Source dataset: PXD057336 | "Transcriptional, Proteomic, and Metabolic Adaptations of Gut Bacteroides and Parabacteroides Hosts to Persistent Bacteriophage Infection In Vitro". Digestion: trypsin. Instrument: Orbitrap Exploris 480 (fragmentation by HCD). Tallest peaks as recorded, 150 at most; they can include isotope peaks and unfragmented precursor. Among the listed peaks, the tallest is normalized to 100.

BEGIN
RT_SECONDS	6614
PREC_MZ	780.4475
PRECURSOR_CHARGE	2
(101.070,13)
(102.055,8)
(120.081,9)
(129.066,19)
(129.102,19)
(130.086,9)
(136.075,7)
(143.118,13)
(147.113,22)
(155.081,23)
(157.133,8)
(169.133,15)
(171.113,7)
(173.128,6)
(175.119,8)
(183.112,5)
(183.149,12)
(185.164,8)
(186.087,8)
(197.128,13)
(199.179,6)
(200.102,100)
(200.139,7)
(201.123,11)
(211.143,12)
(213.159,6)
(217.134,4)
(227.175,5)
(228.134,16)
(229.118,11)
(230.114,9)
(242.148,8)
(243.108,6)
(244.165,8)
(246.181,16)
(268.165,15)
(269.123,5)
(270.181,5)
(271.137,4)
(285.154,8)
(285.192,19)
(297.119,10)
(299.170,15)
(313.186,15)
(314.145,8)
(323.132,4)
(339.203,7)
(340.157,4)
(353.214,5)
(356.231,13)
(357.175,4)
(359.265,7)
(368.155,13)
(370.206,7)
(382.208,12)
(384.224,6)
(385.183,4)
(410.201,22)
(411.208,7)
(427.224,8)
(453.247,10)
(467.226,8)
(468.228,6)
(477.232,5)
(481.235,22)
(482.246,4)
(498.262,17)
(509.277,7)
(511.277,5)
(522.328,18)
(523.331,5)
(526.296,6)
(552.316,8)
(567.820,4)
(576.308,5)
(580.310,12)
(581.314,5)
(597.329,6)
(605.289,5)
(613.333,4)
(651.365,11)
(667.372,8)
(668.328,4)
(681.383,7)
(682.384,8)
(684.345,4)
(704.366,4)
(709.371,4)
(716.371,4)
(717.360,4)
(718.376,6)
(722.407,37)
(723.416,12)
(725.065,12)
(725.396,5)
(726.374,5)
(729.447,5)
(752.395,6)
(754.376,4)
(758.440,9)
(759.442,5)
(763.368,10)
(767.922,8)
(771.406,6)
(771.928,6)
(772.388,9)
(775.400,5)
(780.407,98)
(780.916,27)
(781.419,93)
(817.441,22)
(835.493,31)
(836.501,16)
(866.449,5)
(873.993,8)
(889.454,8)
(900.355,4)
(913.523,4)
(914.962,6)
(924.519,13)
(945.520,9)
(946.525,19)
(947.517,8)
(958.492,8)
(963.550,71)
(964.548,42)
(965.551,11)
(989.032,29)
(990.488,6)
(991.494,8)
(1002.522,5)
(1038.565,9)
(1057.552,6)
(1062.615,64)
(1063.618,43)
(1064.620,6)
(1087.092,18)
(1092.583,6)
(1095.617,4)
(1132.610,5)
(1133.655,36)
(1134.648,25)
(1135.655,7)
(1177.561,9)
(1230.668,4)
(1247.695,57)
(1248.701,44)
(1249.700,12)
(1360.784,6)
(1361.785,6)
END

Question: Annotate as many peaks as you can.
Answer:
mz,ion
101.070,a2
102.055,immonium E
129.066,b2
129.102,y1-H2O
130.086,y1-NH3
136.075,immonium Y
143.118,int. AV-CO
147.113,y1
171.113,int. AV
185.164,int. LV-CO
186.087,int. NA
200.102,b3
200.139,int. LN-CO
213.159,int. LV
228.134,int. LN
242.148,int. QI
246.181,y2
285.154,int. NAV
285.192,a4
299.170,int. ALN
313.186,b4
359.265,y3
370.206,int. AALN
410.201,b5-NH3
411.208,b5-NH3 isotope
427.224,b5
477.232,int. IAEY
481.235,b6-NH3
498.262,b6
522.328,y4
523.331,y4 isotope
580.310,b7-NH3
581.314,b7-NH3 isotope
597.329,b7
651.365,y5
722.407,y6
723.416,y6 isotope
725.396,b8
771.928,prec-NH3++
835.493,y7
836.501,y7 isotope
946.525,y8-NH3
963.550,y8
964.548,y8 isotope
965.551,y8 2nd isotope
1038.565,b11
1062.615,y9
1063.618,y9 isotope
1064.620,y9 2nd isotope
1133.655,y10
1230.668,y11-NH3
1247.695,y11
1248.701,y11 isotope
1249.700,y11 2nd isotope
1360.784,y12
1361.785,y12 isotope

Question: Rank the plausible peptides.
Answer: GAALNAVQIAEYLVK
Confidence: 90%
Close rivals: -

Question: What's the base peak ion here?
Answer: m/z: 200.102 | Ion: b3 | Description: the first 3 residues (GAA), charge 1+